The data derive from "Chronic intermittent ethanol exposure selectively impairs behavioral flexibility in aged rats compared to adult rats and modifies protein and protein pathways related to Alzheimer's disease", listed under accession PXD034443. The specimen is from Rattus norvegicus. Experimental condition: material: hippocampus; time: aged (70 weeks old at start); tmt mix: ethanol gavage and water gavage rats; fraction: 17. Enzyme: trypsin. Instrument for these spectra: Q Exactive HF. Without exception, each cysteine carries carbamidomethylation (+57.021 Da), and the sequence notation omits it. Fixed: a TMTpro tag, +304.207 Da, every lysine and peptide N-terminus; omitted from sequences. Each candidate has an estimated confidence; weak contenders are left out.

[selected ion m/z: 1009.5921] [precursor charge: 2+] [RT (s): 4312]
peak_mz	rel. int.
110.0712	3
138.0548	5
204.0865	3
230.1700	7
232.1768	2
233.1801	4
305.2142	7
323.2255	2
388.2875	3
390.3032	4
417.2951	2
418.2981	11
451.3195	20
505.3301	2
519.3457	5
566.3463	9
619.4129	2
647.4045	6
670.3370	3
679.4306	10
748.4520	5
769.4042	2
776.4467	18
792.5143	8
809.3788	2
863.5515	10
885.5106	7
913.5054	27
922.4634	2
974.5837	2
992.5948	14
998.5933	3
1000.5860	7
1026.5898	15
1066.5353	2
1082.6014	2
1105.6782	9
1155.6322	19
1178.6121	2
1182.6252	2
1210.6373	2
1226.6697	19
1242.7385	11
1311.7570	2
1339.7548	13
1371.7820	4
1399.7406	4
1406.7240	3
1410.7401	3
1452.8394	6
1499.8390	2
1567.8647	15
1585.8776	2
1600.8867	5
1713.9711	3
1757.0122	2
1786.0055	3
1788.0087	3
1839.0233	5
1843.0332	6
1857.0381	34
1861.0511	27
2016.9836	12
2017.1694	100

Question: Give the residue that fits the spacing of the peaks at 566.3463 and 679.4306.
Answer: They sit 113.0843 apart, and that matches leucine or isoleucine (L/I) (residue mass 113.0841).

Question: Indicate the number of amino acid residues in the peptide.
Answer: 12 residues.

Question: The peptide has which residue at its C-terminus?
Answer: K = lysine.

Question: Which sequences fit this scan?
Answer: LTQEHIEALLDK
Chance of being right: 99%
Runners-up: none found

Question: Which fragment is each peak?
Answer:
Imm-H	110.0712
tag ion	305.2142
a1	390.3032
b1	418.2981
y1	451.3195
b2	519.3457
y2	566.3463
a3	619.4129
b3	647.4045
y3	679.4306
a4	748.4520
b4	776.4467
y4	792.5143
y5	863.5515
a5	885.5106
b5	913.5054
y6-H2O	974.5837
y6	992.5948
a6	998.5933
parent-H2O++	1000.5860
b6	1026.5898
y7	1105.6782
b7	1155.6322
b8	1226.6697
y8	1242.7385
a9	1311.7570
b9	1339.7548
y9	1371.7820
b10	1452.8394
y10	1499.8390
b11	1567.8647
y11	1600.8867

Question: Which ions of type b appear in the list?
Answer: b1, b2, b3, b4, b5, b6, b7, b8, b9, b10 and b11.

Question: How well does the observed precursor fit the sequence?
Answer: Since the calculated m/z is 1009.5925, the error works out to -0.4 ppm.

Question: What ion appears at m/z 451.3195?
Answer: It is y1 at m/z 451.3195: the last residue (K), charge 1+.